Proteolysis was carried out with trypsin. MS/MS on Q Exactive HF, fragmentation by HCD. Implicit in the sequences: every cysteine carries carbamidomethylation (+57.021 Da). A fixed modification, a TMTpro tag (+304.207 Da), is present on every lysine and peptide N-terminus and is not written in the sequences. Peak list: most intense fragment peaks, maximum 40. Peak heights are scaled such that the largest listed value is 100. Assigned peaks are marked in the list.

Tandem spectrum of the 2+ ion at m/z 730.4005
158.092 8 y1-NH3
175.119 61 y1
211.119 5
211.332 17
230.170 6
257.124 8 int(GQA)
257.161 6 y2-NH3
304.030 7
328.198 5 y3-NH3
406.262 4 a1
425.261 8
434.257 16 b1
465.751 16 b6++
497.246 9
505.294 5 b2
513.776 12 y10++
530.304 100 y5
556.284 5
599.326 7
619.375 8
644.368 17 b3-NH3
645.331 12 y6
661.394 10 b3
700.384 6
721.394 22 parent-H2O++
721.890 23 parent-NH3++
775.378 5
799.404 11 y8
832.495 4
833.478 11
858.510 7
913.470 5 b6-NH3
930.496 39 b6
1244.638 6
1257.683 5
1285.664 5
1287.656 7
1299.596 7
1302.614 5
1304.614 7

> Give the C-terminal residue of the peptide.
It is arginine (R).

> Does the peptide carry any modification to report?
Yes. Reportable: deamidation on N6.

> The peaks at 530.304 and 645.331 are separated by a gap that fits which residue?
It works out to 115.027, which fits asparagine (N) with deamidation (residue mass 115.027).

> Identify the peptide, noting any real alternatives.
{"EARPGN(deam)GQAVR": "99%"}